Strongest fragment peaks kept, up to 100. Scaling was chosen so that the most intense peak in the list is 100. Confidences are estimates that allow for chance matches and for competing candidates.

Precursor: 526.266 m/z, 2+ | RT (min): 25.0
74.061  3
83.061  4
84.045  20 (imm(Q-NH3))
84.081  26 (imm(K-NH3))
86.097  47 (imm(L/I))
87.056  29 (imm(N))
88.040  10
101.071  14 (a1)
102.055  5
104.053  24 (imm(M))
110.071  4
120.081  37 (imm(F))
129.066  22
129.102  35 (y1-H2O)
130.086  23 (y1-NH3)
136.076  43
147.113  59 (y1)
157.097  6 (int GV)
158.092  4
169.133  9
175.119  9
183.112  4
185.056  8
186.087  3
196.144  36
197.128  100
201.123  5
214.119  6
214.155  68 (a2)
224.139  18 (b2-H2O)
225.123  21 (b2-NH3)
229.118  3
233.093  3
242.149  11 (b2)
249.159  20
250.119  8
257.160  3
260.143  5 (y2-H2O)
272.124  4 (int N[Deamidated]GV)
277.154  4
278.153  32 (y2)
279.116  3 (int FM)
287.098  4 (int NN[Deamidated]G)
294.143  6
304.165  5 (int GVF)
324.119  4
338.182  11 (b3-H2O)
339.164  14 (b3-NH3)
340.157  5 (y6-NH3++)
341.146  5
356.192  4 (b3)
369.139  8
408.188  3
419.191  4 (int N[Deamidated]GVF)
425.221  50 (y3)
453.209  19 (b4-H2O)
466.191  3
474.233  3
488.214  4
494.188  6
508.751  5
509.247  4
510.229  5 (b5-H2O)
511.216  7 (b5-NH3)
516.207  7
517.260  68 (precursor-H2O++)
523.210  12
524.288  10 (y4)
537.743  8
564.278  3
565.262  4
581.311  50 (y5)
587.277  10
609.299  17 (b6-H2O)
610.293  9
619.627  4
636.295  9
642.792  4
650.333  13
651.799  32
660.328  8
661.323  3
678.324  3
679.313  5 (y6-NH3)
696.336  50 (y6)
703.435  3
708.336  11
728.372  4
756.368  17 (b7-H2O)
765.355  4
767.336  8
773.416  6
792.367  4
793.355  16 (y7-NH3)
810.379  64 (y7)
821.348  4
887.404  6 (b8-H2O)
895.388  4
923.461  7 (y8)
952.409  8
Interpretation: QINN[Deamidated]GVFMK
ID confidence: almost certain
Observed mass: 1050.517 Da | Order not shown by the fragments: none

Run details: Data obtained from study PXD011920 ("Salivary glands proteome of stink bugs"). The sample: material: salivary glands (mature females); extract: soluble protein, trypsin digest. Digestion was done with trypsin. Analysis was carried out on Q Exactive Plus.